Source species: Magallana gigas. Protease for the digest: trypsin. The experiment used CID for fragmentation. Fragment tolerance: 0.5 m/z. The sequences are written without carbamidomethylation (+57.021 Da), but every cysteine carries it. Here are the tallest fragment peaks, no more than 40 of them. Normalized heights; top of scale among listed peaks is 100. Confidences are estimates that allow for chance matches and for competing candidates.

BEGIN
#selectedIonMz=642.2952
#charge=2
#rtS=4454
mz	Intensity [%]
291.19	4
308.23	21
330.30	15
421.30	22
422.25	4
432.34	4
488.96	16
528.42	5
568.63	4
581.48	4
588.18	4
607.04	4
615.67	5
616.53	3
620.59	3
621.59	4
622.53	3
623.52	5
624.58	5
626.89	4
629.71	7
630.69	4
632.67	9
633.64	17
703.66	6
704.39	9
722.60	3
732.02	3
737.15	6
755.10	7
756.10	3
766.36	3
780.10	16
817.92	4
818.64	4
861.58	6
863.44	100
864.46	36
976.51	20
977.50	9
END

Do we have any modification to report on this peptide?
No modification to report.

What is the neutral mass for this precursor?
Applying (m/z − 1.00728) × 2 yields 1282.576 Da.

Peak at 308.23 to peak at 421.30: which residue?
A gap of 113.07 fits leucine or isoleucine (L/I), residue mass 113.08.

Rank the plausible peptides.
* FCLPGQQYDR (0.99)

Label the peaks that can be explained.
863.44 -> y7; 864.46 -> y7 13C; 421.30 -> b3; 308.23 -> b2; 976.51 -> y8 or b8-H2O; 633.64 -> p-H2O 2+; 488.96 -> y8 2+; 581.48 -> y4; 432.34 -> y7 2+; 422.25 -> b3 13C; 766.36 -> y6

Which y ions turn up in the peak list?
y4, y6, y7 and y8.

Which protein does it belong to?
Signal peptide, CUB and EGF-like domain-containing protein 3 (CGI_10020353, K1R890), residues 931 to 940 (other genes whose proteins hold it: 2).